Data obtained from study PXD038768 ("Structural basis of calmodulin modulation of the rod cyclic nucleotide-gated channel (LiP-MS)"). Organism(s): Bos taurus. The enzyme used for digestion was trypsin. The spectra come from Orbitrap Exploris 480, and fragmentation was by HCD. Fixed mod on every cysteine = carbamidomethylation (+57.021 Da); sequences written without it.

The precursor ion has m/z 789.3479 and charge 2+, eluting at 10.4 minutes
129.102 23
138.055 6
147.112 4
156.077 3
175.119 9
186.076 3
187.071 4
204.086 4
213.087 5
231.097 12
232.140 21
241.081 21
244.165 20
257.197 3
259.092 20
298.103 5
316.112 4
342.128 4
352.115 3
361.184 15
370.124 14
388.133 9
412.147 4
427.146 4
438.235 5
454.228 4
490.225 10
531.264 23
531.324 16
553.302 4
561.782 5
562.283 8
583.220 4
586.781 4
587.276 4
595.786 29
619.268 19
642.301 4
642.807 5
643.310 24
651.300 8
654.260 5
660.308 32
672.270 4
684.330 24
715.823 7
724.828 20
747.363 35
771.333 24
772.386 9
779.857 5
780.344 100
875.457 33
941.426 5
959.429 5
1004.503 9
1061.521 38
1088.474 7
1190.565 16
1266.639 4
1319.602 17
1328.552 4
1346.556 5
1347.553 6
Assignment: EEEEGEKKEEEGR
Certainty: secure
Modifications: none; Molecular formula: C62H100N18O30; Calculated monoisotopic mass: 1576.6853 Da; Precursor mass error: -2.6 ppm; Protein match: Cyclic nucleotide-gated channel beta-1 (CNGB1, Q28181); Taxon: Bos taurus; Neutral mass: 1576.681 Da; Order taken from the database: none
Fragment matches: 780.344 [prec-H2O++], 1061.521 [y9], 747.363 [y6], 875.457 [y7], 660.308 [y11++], 595.786 [y10++], 531.264 [y9++], 232.140 [y2], 241.081 [b2-H2O], 724.828 [y12++], 259.092 [b2], 619.268 [y5], 1319.602 [y11], 1190.565 [y10], 361.184 [y3], 370.124 [b3-H2O], 231.097 [a2], 490.225 [y4], 1004.503 [y8], 175.119 [y1], 388.133 [b3], 651.300 [y11-H2O++], 715.823 [y12-H2O++], 1088.474 [b9], 1347.553 [b11 iso1], 1346.556 [b11], 941.426 [b8-H2O], 298.103 [internal EEG-H2O], 959.429 [b8], 438.235 [y7++], 187.071 [internal EG], 586.781 [y10-H2O++], 316.112 [internal EEG], 587.276 [y10-NH3++], 1328.552 [b11-H2O], 257.197 [internal KK]